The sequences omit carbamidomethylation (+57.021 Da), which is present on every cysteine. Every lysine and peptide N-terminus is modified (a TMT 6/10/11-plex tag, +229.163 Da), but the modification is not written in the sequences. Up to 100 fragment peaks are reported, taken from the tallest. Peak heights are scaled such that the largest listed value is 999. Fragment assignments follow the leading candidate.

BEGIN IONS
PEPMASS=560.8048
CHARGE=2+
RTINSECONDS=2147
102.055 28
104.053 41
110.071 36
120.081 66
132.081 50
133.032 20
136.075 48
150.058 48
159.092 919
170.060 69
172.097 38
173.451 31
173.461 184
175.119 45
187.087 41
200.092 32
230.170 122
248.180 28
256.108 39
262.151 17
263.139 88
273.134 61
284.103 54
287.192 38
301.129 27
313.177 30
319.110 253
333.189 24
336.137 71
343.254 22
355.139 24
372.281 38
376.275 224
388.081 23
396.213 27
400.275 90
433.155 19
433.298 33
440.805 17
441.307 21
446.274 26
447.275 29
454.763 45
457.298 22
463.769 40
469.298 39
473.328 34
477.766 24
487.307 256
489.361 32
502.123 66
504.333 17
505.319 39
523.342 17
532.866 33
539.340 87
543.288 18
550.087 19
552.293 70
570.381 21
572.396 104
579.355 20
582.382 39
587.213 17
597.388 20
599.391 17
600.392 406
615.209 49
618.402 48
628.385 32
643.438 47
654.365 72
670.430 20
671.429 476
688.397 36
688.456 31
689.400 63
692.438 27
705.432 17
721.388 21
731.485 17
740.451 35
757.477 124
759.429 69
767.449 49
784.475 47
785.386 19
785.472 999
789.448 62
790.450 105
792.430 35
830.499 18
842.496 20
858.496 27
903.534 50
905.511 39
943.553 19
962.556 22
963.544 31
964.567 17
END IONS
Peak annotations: y1 = 150.058 | y2 = 336.137 | b1 = 287.192 | b2 = 400.275 | b3 = 487.307 | b4 = 600.392 | b5 = 671.429 | b6 = 785.472 | y3-NH3 = 433.155 | b3-H2O = 469.298 | b4-H2O = 582.382 | a2 = 372.281 | a4 = 572.396 | a5 = 643.438 | a6 = 757.477 | precursor-NH3++ = 552.293 | internal NW-CO = 273.134 | internal NW = 301.129 | M immonium = 104.053 | W immonium = 159.092 | whole tag = 230.170
Candidate: GISLANWM, near certain
Modified residues: only the fixed ones
Molecular formula: C48[13C]4H82N11[15N]O13S
Calculated monoisotopic mass: 1119.5950 Da
Mass error: +0.1 ppm
Explained intensity: 55%
Bonds covered: 7 of 7
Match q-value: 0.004
Protein match: Lysozyme C (LYZ, P61626)
Position in protein: 40-47
Protein's organism: Homo sapiens
Measured neutral mass: 1119.595 Da
Order taken from the database: none

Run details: The biological source of the sample is Homo sapiens. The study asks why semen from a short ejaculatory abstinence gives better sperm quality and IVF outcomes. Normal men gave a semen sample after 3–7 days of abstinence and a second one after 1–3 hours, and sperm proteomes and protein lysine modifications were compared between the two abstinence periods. Conditions of this sample: material: sperm from semen; clinical group: normal. Digestion enzyme: trypsin. Note that the data were acquired on Orbitrap Fusion with HCD fragmentation.